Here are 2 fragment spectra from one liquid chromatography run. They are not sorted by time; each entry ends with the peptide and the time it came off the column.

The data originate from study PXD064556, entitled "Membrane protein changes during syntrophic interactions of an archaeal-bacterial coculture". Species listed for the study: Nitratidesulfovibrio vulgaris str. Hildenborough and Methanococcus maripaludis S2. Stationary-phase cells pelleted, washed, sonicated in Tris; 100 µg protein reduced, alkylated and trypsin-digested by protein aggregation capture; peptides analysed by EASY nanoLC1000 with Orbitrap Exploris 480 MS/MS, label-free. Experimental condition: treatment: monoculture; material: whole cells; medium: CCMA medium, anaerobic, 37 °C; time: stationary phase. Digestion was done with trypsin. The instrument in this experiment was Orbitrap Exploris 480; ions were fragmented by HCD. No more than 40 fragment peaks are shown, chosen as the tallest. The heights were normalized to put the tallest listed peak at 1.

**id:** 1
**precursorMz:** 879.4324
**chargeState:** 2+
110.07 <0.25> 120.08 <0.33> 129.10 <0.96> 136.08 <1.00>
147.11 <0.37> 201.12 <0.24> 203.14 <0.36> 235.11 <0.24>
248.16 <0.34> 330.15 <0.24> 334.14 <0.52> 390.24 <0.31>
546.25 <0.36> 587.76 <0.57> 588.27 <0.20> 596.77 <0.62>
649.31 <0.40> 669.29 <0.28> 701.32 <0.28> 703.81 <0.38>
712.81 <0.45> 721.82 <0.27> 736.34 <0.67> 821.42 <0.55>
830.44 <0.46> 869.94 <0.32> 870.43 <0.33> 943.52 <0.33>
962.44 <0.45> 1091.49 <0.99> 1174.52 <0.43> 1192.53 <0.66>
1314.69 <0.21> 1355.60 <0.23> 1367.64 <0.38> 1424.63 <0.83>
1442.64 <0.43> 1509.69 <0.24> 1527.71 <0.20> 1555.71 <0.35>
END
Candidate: RVFMDSPEETYSLLA [confident]
Annotated peaks:
136.08 → Imm-Y
1091.49 → b9
1424.63 → b12-H2O
736.34 → b6
1192.53 → b10
596.77 → b10++
587.76 → b10-H2O++
962.44 → b8
712.81 → b12-H2O++
1442.64 → b12
1174.52 → b10-H2O
649.31 → b5
203.14 → y2
546.25 → b9++
1555.71 → b13
120.08 → Imm-F
870.43 → p-H2O++
669.29 → b11-H2O++
721.82 → b12++
201.12 → int(SL)
1355.60 → b11
Retention time: 36.6 min

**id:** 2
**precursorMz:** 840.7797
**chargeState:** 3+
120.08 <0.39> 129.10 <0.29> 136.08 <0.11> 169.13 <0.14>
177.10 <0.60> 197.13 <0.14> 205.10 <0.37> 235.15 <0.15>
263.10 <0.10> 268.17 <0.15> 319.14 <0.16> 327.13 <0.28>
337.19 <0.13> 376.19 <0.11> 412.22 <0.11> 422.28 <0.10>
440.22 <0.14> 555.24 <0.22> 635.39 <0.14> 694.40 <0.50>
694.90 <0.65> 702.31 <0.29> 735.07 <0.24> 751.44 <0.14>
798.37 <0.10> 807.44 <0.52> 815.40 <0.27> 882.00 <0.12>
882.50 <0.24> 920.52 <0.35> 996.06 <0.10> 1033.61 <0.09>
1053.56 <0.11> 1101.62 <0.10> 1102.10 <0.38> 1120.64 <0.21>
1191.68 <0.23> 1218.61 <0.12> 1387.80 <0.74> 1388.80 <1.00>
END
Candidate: GFNPDNIDFIPVASLLGDNVFKK [confident]
Annotated peaks:
1388.80 → y13 iso1
1387.80 → y13
694.90 → y13++ iso1
177.10 → a2
807.44 → y7
694.40 → y13++
120.08 → Imm-F
205.10 → b2
920.52 → y8
129.10 → y1-H2O
702.31 → int(PDNIDF)
327.13 → int(NPD)
882.50 → y16++ iso1
1191.68 → y11
555.24 → int(PDNID)
1120.64 → y10
319.14 → b3
268.17 → int(PVA)
440.22 → int(PDNI)
169.13 → int(PV-CO)
197.13 → int(PV)
635.39 → y5
882.00 → y16++
376.19 → int(IDF)
422.28 → y3
263.10 → int(DF)
1033.61 → y9
Retention time: 49.5 min